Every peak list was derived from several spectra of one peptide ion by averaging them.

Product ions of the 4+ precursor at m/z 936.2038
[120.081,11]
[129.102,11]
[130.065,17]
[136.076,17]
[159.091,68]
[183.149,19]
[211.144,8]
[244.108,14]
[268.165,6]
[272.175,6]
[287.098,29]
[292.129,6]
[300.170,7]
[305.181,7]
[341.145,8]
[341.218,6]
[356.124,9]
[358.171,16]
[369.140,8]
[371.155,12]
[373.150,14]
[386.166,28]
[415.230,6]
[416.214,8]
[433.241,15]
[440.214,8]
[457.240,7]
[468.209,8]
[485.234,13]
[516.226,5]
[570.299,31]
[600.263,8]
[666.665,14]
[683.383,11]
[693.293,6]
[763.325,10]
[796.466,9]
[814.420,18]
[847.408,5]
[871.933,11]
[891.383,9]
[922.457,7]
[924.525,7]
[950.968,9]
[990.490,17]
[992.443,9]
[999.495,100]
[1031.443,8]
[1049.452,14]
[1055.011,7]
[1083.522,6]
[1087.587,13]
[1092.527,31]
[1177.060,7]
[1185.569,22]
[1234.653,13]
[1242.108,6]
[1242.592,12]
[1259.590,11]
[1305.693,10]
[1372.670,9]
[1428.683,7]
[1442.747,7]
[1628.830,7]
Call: N(+0.98)GNVVDYQTGPIIWGEPGTN(+0.98)GQHAFYQLIHQGTK
Reliability: fairly high
Other candidates: NGN(+0.98)VVDYQTGPIIWGEPGTN(+0.98)GQHAFYQLIHQGTK (very low)
Chemical formula: C168H245N45O53
Matched intensity: 91%
Protein: Glucose-6-phosphate isomerase (pgi, P0A6T1)
Order not shown by the fragments: N1-N3, T9-G10, P11-I12, G15-E16, G21-Q22, G32-K34
Assignments, taking the likeliest candidate:
m/z 999.495: y18++
m/z 159.091: immonium W
m/z 1092.527: y20++
m/z 570.299: y5
m/z 287.098: b3
m/z 386.166: b4
m/z 1185.569: y21++
m/z 183.149: int(PI-CO)
m/z 814.420: y14++
m/z 990.490: y18-H2O++
m/z 136.076: immonium Y
m/z 358.171: a4
m/z 433.241: y4
m/z 373.150: int(WGE)
m/z 244.108: int(WG)
m/z 666.665: y18+++
m/z 1049.452: b10
m/z 1234.653: y10
m/z 485.234: b5
m/z 1087.587: y9
m/z 371.155: int(PGTN(+0.98))
m/z 1242.592: y22++ isotope
m/z 1259.590: b12
m/z 871.933: y15++
m/z 129.102: y1-H2O
m/z 120.081: immonium F
m/z 683.383: y6
m/z 763.325: b7
m/z 1305.693: y11
m/z 1372.670: b13
m/z 950.968: y17++
m/z 891.383: b8
m/z 796.466: y7
m/z 369.140: b4-NH3
m/z 211.144: int(PI)
m/z 341.145: int(GEPG)
m/z 1031.443: b10-H2O
m/z 600.263: b6
m/z 468.209: b5-NH3
m/z 416.214: y4-NH3
m/z 305.181: y3
m/z 300.170: int(IW)
m/z 922.457: y16++
m/z 924.525: y8
m/z 457.240: a5
m/z 1177.060: y21-NH3++
m/z 1055.011: y19-H2O++
m/z 1442.747: y12
m/z 1083.522: y20-H2O++
m/z 272.175: int(IW-CO)
m/z 268.165: int(GPI)
m/z 415.230: y4-H2O
m/z 1242.108: y22++
m/z 292.129: int(YQ)

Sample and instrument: Derived from Escherichia coli. The data were collected using HCD fragmentation.